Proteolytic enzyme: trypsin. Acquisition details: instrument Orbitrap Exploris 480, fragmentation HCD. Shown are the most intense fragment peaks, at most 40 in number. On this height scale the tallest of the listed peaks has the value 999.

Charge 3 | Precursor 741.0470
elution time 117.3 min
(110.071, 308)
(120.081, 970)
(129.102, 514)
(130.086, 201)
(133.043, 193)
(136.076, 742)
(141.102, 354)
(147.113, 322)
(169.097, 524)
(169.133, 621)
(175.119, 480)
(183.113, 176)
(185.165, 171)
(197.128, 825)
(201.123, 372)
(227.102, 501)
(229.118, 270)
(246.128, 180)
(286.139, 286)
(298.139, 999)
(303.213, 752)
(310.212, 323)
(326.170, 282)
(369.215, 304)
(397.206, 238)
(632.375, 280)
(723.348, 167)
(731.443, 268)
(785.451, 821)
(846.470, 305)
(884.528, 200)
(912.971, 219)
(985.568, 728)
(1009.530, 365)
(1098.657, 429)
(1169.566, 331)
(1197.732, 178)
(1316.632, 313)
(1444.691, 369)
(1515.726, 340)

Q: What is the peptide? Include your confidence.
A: APEVPVIAGAFC(cam)YDVTLDKR
Posterior probability: 0.99

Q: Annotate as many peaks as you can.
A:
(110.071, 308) ?
(120.081, 970) immonium F
(129.102, 514) ?
(130.086, 201) ?
(133.043, 193) immonium C(cam)
(136.076, 742) immonium Y
(141.102, 354) a2
(147.113, 322) ?
(169.097, 524) b2
(169.133, 621) int(VP-28)
(175.119, 480) y1
(183.113, 176) int(VT-18)
(185.165, 171) ?
(197.128, 825) int(VP)
(201.123, 372) int(VT)
(227.102, 501) int(PE)
(229.118, 270) int(EV)
(246.128, 180) ?
(286.139, 286) ?
(298.139, 999) b3
(303.213, 752) y2
(310.212, 323) int(PVI)
(326.170, 282) int(PEV)
(369.215, 304) a4
(397.206, 238) b4
(632.375, 280) y5
(723.348, 167) ?
(731.443, 268) y6
(785.451, 821) ?
(846.470, 305) y7
(884.528, 200) ?
(912.971, 219) y16^2
(985.568, 728) ?
(1009.530, 365) y8
(1098.657, 429) ?
(1169.566, 331) y9
(1197.732, 178) ?
(1316.632, 313) y10
(1444.691, 369) y12
(1515.726, 340) y13
Likely co-fragmented peptide: EGVVITVPAIISER/2 at m/z 741.93, with b3 (286.14), y7 (785.45), y9 (985.57), y10 (1098.66)